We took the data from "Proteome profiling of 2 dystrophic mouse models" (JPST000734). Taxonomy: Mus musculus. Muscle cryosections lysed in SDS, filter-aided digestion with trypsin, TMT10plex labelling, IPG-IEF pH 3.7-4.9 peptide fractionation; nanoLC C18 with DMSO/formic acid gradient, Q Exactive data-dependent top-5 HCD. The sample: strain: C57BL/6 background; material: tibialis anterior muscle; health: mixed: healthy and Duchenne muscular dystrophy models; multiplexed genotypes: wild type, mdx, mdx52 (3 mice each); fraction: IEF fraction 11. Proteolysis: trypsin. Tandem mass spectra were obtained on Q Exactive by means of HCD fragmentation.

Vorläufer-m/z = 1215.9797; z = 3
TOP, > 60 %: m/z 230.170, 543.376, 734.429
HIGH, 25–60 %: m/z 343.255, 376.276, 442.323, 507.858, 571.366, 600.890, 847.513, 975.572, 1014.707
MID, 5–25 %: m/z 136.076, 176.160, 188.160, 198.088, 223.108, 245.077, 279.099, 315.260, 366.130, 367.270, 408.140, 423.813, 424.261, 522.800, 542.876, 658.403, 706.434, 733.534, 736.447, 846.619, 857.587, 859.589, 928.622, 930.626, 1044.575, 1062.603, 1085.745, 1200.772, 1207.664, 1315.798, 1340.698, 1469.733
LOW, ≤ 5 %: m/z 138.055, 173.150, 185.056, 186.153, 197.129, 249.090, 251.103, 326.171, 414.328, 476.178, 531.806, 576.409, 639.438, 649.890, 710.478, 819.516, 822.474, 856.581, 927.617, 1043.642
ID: [TMT6plex]-IVEYLQSYDEITAM[Oxidation]TGDGVN[Deamidated]DAPALK[TMT6plex]K[TMT6plex] [0.99]
Molecular formula: C153[13C]12H264N33[15N]3O53S
Precursor error: +1.9 ppm
Explained intensity: 87%
Source protein: Sarcoplasmic/endoplasmic reticulum calcium ATPase 1 (Atp2a1, Q8R429)
Location: 687-713
Species: Mus musculus
Observed mass: 3644.917 Da
Order not fixed by the main ion series: Y8-D9, I11-T15, G16-D17, G18-V19, P23-A24
Labelled peaks: Y immonium = 136.076 | internal-SY-CO = 223.108 | intact tag = 230.170 | internal-DE = 245.077 | internal-M[Oxidation]T = 249.090 | internal-SY = 251.103 | internal-YD = 279.099 | a1+ = 315.260 | b1+ = 343.255 | internal-SYD = 366.130 | y2++ = 367.270 | y1+ = 376.276 | internal-YDE = 408.140 | a2+ = 414.328 | y3++ = 423.813 | b2+ = 442.323 | y5++ = 507.858 | y6++ = 543.376 | b3+ = 571.366 | y7++ = 600.890 | internal-PALK[TMT6plex] = 639.438 | y8-NH3++ = 649.890 | y8++ = 658.403 | a4+ = 706.434 | y2+ = 733.534 | b4+ = 734.429 | y10++ = 736.447 | a5+ = 819.516 | y12++ = 822.474 | y3+ = 846.619 | b5+ = 847.513 | b6+ = 975.572 | y5+ = 1014.707 | b7+ = 1062.603 | y6+ = 1085.745 | y7+ = 1200.772 | b8-H2O+ = 1207.664 | y8+ = 1315.798 | b9+ = 1340.698 | b10+ = 1469.733